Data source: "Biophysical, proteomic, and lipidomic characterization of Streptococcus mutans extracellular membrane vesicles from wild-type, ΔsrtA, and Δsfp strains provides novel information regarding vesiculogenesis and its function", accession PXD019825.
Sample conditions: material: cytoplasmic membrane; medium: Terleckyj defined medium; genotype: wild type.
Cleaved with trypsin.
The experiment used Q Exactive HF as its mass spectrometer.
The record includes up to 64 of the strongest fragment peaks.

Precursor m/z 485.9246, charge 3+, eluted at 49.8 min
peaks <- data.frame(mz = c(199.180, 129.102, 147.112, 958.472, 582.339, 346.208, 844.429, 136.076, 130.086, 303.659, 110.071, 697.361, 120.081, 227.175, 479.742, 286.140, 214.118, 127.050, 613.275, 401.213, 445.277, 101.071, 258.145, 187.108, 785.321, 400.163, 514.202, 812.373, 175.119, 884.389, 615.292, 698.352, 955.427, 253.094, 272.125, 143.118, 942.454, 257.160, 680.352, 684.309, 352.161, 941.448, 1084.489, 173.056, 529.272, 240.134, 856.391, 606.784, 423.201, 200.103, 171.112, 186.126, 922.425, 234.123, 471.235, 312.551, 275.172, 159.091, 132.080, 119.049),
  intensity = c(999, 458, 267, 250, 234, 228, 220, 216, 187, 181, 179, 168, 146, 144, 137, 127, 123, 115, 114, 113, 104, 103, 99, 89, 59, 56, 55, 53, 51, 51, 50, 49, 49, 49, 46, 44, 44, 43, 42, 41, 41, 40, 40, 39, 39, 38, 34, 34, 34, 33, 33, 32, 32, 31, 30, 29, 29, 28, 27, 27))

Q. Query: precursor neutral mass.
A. Applying (m/z − 1.00728) × 3 yields 1454.752 Da.

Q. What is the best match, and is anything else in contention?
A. LIGDVNFDHVAQK
Confidence in the match: very high, 99%

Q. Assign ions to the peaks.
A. a_2 (199.180) | y_1-18 (129.102) | y_1 (147.112) | y_8 (958.472) | y_5 (582.339) | y_3 (346.208) | y_7 (844.429) | y_1-17 (130.086) | immonium H (110.071) | y_6 (697.361) | immonium F (120.081) | b_2 (227.175) | y_8(2+) (479.742) | IGD internal (286.140) | VN internal (214.118) | y_4 (445.277) | immonium Q (101.071) | y_2-17 (258.145) | FDH internal (400.163) | NFDH internal (514.202) | y_11(2+) (615.292) | DH internal (253.094) | GDV internal (272.125) | IG-28 internal (143.118) | y_8-17+i (942.454) | y_2-18 (257.160) | DHV internal (352.161) | y_8-17 (941.448) | GD internal (173.056) | y_9(2+) (529.272) | y_11-17(2+) (606.784) | DHVA internal (423.201) | AQ internal (200.103) | IG internal (171.112) | y_8-17(2+) (471.235) | y_2 (275.172)

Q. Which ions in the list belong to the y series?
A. y1, y2, y3, y4, y5, y6, y7, y8, y9 and y11.